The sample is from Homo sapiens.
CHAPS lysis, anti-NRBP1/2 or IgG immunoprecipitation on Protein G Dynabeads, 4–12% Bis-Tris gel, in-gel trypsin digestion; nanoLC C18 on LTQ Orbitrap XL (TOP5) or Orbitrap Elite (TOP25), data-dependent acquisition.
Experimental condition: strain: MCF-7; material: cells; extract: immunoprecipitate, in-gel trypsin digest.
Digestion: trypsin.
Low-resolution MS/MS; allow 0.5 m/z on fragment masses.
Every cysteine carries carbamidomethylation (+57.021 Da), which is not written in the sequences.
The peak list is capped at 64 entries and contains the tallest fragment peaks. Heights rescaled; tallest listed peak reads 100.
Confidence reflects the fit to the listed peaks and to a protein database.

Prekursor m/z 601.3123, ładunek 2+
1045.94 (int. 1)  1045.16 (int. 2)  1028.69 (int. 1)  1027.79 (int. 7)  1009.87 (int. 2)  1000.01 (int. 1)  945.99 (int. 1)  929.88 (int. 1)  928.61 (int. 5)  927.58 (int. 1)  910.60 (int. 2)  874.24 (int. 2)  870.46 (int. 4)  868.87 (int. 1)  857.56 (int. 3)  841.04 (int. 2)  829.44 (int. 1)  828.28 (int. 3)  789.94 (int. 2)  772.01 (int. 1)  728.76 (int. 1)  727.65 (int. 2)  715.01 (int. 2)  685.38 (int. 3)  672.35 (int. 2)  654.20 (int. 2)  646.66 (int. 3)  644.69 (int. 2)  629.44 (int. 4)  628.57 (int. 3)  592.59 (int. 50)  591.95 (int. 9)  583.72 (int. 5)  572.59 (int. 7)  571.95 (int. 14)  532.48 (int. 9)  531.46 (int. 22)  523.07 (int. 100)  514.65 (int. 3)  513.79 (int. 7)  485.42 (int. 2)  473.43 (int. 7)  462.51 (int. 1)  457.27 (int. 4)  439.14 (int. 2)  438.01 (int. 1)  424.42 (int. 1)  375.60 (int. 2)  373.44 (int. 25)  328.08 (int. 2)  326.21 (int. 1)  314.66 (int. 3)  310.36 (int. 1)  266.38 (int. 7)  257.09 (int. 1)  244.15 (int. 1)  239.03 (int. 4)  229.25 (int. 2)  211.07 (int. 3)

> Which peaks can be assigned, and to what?
531.46 -> y4, 646.66 -> y5 +D, 373.44 -> y6^2 +V, 473.43 -> y8^2 +AE, 523.07 -> y9^2 +V, 457.27 -> b4, 628.57 -> y5-18, 629.44 -> y5-17, 857.56 -> y7-17, 928.61 -> y8-17, 229.25 -> a2, 592.59 -> prec-18^2, 532.48 -> y4+i

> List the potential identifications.
[Acetyl]-DVAEVDTVRR, 0.85; or other, 0.15

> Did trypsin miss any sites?
Total missed: 1 (after R9).